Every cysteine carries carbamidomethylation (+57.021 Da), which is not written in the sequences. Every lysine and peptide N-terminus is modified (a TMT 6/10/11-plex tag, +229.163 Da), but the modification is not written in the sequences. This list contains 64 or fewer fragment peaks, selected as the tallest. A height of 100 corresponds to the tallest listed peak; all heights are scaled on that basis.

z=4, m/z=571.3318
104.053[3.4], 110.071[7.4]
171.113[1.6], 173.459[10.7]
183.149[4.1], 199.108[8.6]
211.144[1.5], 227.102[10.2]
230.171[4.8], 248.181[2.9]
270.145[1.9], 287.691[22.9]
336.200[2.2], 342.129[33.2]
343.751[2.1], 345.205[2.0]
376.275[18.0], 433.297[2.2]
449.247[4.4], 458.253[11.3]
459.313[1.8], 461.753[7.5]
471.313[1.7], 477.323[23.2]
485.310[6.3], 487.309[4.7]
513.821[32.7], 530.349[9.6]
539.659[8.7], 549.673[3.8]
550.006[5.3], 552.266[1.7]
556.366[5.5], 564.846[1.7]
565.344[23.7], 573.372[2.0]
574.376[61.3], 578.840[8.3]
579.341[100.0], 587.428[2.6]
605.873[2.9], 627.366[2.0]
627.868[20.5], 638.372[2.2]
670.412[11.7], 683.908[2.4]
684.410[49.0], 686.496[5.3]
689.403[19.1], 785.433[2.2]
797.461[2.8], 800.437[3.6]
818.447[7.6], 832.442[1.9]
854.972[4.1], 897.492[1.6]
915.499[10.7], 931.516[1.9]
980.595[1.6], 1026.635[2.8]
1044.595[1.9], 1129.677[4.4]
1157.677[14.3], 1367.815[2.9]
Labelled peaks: Imm-M = 104.053, int(PT-CO) = 171.113, int(PL-CO) = 183.149, int(PT) = 199.108, int(PL) = 211.144, int(PE) = 227.102, tag ion = 230.171, y(3)++ = 287.691, y(4)-H2O++ = 336.200, int(PED) = 342.129, b(2)++ = 343.751, y(4)++ = 345.205, y(1)+ = 376.275, y(6)-H2O++ = 449.247, y(6)++ = 458.253, y(2)-H2O+ = 459.313, y(2)+ = 477.323, b(5)++ = 485.310, b(6)++ = 513.821, int(PLPED) = 552.266, y(3)-H2O+ = 556.366, y(3)+ = 574.376, b(7)++ = 579.341, b(1)+ = 587.428, b(8)++ = 627.868, b(9)++ = 684.410, b(2)+ = 686.496, y(4)+ = 689.403, b(11)++ = 797.461, y(5)-H2O+ = 800.437, y(5)+ = 818.447, b(12)++ = 854.972, y(6)-H2O+ = 897.492, y(6)+ = 915.499, b(6)+ = 1026.635, a(7)+ = 1129.677, b(7)+ = 1157.677, b(9)+ = 1367.815
First choice: KVPGEGMPLPEDPTK
Match confidence: 99%
PTMs: only the fixed ones; Bonds covered: 12 of 14; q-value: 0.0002; Protein match: DnaJ homolog subfamily B member 13 (DNAJB13, P59910); Taxon: Homo sapiens; Observed mass: 2281.298 Da

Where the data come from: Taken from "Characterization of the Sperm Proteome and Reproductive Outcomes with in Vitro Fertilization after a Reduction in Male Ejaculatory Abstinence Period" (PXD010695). Species: Homo sapiens. Conditions of this sample: material: sperm from semen; clinical group: normal. Digested with trypsin. Instrument = Orbitrap Fusion; fragmentation = HCD.